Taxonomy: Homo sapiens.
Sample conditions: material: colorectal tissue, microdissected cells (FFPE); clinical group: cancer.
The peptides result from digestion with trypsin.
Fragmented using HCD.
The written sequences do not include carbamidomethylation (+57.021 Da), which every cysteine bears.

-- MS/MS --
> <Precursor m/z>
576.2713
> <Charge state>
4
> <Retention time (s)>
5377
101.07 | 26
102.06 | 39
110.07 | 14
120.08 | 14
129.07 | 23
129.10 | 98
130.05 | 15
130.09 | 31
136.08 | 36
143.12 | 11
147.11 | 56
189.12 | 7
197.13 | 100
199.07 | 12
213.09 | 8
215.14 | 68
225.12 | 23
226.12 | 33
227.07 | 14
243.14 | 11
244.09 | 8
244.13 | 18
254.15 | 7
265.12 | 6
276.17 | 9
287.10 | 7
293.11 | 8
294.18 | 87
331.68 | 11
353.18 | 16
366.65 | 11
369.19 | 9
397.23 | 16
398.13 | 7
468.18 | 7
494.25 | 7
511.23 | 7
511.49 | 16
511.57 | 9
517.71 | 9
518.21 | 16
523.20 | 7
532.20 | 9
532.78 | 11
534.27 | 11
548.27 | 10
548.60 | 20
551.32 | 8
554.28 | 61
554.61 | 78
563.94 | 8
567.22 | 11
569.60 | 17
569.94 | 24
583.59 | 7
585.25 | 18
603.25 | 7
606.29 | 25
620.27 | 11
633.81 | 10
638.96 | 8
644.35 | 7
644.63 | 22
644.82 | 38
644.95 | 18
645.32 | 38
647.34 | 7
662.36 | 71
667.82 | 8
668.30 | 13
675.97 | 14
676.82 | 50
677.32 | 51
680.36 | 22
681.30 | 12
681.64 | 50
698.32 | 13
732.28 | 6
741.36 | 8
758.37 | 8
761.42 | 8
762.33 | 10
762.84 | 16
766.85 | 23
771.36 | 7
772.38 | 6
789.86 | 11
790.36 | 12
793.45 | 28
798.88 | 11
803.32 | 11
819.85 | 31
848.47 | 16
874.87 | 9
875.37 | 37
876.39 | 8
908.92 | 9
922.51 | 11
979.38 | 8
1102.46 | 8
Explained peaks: 147.11 = y1 +K, 294.18 = y2 +F, 662.36 = y5 +PRD, 331.68 = y5^2, 761.42 = y6 +V, 848.47 = y7 +S, 532.78 = y9^2 +SE, 633.81 = y11^2 +SD, 698.32 = y12^2 +E, 766.85 = y13^2 +H, 511.57 = y13^3, 908.92 = y16^2 +GNL, 606.29 = y16^3, 644.63 = y17^3 +N[Deamidated], 243.14 = b2 +EI, 129.10 = y1-H2O, 130.09 = y1-NH3, 276.17 = y2-H2O, 644.35 = y5-H2O, 645.32 = y5-NH3, 225.12 = b2-H2O, 353.18 = b3-H2O, 762.33 = b14-H2O^2, 102.06 = a1, 215.14 = a2, 287.10 = internal N[Deamidated]GN, 369.19 = internal PRD, 101.07 = Q immonium, 110.07 = H immonium, 120.08 = F immonium
Ranking: {"EIQN[Deamidated]GNLHESDSESVPRDFK": "good", "EIQNGN[Deamidated]LHESDSESVPRDFK": "speculative"}
Positional isomers that this scan does not fully resolve.
Mods: deamidation on N4
Chemical formula: C96H148N28O38
Theoretical neutral mass: 2301.0509 Da
Mass error: +2.2 ppm
Share of listed intensity explained: 39%
Backbone bonds with an ion: 12 of 19
Source protein: Kinectin (KTN1, Q86UP2)
Position in protein: 66-85